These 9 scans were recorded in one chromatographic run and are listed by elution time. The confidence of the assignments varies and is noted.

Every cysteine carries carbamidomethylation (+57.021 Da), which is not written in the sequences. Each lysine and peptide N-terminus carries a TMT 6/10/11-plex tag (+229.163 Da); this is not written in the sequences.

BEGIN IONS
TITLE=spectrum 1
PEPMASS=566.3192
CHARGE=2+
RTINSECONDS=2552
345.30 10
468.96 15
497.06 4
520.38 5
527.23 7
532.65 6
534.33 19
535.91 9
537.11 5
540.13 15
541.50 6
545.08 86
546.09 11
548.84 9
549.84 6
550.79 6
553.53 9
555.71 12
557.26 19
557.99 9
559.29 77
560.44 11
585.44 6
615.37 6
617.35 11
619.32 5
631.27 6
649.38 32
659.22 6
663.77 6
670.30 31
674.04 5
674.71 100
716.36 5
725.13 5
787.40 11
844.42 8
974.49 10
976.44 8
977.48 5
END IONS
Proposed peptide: DAAQTQLR
Confidence in the match: weak
Identified fragments: 557.26 = prec-H2O²⁺, 787.40 = y7, 345.30 = b1, 844.42 = b6, 615.37 = b4

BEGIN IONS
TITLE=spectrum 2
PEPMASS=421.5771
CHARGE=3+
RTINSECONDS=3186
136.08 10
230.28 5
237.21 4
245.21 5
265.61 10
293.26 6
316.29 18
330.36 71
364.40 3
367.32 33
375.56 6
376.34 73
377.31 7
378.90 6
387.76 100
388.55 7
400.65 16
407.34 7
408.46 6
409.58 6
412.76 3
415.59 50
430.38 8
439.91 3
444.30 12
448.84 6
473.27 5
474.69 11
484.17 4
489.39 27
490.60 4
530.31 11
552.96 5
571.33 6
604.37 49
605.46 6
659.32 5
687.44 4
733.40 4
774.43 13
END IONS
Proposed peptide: unidentified

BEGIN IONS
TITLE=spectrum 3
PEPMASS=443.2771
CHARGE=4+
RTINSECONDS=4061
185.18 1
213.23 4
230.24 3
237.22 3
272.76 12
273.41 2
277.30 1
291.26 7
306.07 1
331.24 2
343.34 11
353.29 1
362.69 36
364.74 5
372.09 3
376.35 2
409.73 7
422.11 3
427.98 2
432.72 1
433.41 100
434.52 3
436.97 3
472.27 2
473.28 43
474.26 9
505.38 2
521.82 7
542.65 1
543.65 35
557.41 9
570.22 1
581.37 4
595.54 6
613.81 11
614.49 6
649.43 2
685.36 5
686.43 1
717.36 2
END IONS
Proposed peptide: TLHFKPDPK
Confidence in the match: strong
Modifications: only the fixed ones; Calculated monoisotopic mass: 1769.0808 Da; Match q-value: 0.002; From protein: Plant auxin-responsive GH3 (PAPYR_1799, A0ABQ8UTE5); Position in protein: 284-292; Organism: Paratrimastix pyriformis
Identified fragments: 433.41 = b7³⁺, 473.28 = y2, 362.69 = b5³⁺, 543.65 = b5²⁺, 343.34 = y4²⁺, 474.26 = y2 13C, 291.26 = b3²⁺, 521.82 = y5²⁺, 595.54 = y6²⁺, 364.74 = b4²⁺, 685.36 = y4, 581.37 = b3, 237.22 = y2²⁺, 331.24 = b1, 686.43 = y4 13C

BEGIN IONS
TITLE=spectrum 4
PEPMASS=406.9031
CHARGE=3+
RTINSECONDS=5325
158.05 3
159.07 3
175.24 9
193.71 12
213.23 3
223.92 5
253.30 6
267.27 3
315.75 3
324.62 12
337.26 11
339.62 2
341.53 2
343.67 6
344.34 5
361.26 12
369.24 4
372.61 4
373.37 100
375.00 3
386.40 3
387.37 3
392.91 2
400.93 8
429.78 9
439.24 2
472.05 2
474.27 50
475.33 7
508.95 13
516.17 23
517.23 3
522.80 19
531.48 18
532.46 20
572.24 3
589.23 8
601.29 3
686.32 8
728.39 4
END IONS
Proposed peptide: RFPDLWR
Confidence in the match: strong
Modifications: only the fixed ones; Calculated monoisotopic mass: 1217.6872 Da; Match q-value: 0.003; From protein: EF-hand domain-containing protein (PAPYR_5839, A0ABQ8UKG3); Position in protein: 220-226; Organism: Paratrimastix pyriformis
Identified fragments: 373.37 = b4²⁺, 474.27 = y3, 516.17 = b2-NH3, 522.80 = b6²⁺, 361.26 = y2, 193.71 = b1²⁺, 429.78 = b5²⁺, 175.24 = y1, 686.32 = y5, 589.23 = y4, 475.33 = y3 13C, 343.67 = y5²⁺, 386.40 = b1, 159.07 = imm. W, 517.23 = b2-NH3 13C, 158.05 = y1-NH3

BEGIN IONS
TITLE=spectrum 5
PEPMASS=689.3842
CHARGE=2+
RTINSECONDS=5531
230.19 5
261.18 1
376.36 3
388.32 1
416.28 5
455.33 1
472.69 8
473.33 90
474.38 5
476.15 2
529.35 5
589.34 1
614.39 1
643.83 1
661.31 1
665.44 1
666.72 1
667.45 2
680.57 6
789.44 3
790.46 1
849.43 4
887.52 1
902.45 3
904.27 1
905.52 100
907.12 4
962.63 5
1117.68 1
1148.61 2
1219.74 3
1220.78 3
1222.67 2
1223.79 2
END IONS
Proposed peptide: WLCTDPK
Confidence in the match: strong
Modifications: only the fixed ones; Calculated monoisotopic mass: 1376.7528 Da; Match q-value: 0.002; From protein: Alpha/beta hydrolase (PAPYR_7839, A0ABQ8UHB1); Position in protein: 182-188; Organism: Paratrimastix pyriformis
Identified fragments: 905.52 = b5, 473.33 = y2, 680.57 = prec-H2O²⁺, 962.63 = y6, 474.38 = y2 13C, 529.35 = b2, 416.28 = b1, 849.43 = y5, 376.36 = y1, 388.32 = a1

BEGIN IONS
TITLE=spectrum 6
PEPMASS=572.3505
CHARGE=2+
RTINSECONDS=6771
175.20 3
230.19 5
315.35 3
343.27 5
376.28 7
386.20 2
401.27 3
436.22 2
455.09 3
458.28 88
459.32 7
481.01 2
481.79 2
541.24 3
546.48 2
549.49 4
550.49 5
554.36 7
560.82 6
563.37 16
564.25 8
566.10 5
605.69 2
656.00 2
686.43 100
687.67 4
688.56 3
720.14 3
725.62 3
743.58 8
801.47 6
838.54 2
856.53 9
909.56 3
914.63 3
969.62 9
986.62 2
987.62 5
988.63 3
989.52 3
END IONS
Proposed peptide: LDPTSILR
Confidence in the match: strong
Modifications: only the fixed ones; Calculated monoisotopic mass: 1142.6862 Da; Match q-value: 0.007
Identified fragments: 686.43 = y6, 458.28 = b2, 563.37 = prec-H2O²⁺, 969.62 = b7, 856.53 = b6, 743.58 = b5, 459.32 = b2 13C, 801.47 = y7, 343.27 = b1, 401.27 = y3, 175.20 = y1, 315.35 = a1, 838.54 = b6-H2O

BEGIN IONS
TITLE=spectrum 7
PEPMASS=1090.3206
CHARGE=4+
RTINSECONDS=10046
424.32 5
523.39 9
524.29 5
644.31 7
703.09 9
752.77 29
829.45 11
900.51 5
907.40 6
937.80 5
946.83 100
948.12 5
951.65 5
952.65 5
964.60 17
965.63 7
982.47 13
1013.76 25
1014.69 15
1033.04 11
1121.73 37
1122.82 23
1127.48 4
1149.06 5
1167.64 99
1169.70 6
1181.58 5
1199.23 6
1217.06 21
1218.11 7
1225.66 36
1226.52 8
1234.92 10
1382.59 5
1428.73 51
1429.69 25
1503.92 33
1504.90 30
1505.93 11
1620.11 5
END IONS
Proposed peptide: none found

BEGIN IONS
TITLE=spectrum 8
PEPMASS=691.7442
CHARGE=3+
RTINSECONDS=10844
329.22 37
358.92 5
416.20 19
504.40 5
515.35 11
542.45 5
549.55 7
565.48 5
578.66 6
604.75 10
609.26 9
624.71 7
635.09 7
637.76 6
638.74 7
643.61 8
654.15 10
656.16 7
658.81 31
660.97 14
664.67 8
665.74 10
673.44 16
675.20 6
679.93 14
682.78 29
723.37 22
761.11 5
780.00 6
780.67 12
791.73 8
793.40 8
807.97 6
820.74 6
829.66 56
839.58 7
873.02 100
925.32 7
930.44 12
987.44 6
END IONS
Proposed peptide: ISVLGEIYLVELVSGPR
Confidence in the match: weak
Identified fragments: 873.02 = b14²⁺, 829.66 = b13²⁺, 329.22 = y3, 658.81 = b10²⁺, 723.37 = b11²⁺, 416.20 = y4, 515.35 = y5, 609.26 = b9²⁺, 780.00 = b12²⁺, 820.74 = b13-H2O²⁺

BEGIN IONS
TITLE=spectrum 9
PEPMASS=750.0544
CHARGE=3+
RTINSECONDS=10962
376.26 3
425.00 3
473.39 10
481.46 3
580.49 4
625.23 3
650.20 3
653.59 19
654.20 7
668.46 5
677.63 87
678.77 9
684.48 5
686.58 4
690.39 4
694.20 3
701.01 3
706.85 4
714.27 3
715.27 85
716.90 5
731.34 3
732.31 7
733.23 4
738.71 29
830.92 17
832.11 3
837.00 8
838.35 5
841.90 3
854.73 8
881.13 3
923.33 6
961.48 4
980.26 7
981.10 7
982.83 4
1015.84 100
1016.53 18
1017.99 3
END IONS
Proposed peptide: ELNFDLDTAFQALHNALS
Confidence in the match: weak
Identified fragments: 1015.84 = b16²⁺, 715.27 = b4-H2O, 654.20 = y6, 961.48 = b6, 701.01 = y13²⁺

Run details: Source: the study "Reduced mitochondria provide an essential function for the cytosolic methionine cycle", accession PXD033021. The specimen is from Paratrimastix pyriformis. Digestion: trypsin. Acquisition: CID on Orbitrap Fusion. Fragment masses are of low resolution, good to about 0.5 m/z.